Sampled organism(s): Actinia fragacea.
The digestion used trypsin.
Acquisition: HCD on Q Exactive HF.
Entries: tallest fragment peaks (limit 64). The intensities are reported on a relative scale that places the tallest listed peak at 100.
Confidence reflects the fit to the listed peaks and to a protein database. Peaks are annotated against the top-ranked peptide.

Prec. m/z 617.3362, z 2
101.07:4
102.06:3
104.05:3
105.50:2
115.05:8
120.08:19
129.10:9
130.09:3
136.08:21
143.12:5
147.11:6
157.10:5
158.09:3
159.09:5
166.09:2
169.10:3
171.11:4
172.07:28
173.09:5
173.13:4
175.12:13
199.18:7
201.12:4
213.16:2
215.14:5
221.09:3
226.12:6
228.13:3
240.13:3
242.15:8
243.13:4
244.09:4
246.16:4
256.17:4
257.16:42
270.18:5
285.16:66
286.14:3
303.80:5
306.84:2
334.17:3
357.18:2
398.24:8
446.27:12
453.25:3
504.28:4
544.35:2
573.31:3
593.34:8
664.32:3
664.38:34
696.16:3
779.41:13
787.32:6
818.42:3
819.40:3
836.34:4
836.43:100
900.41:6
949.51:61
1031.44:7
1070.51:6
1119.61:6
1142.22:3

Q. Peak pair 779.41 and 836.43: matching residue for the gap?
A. The distance between the peaks is 57.02, which fits the residue mass of glycine (G), 57.02.

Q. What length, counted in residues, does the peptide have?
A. 12 residues in total.

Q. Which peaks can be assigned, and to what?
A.
y1	175.12
y2	246.16
y4	446.27
y5	593.34
y6	664.38
y7	779.41
y8	836.43
y9	949.51
y11	1119.61
b1	115.05
b2	172.07
b3	285.16
b4	398.24
y1-NH3	158.09
y8-H2O	818.42
y8-NH3	819.40
a3	257.16
int GL-CO	143.12
int GL	171.11
int SL-CO	173.13
int SL	201.12
int GDA	244.09
int IGD	286.14
int IGDA	357.18
imm F	120.08

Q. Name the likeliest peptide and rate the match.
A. (carb)-AGLIGDAFSLAR
P(correct): 85%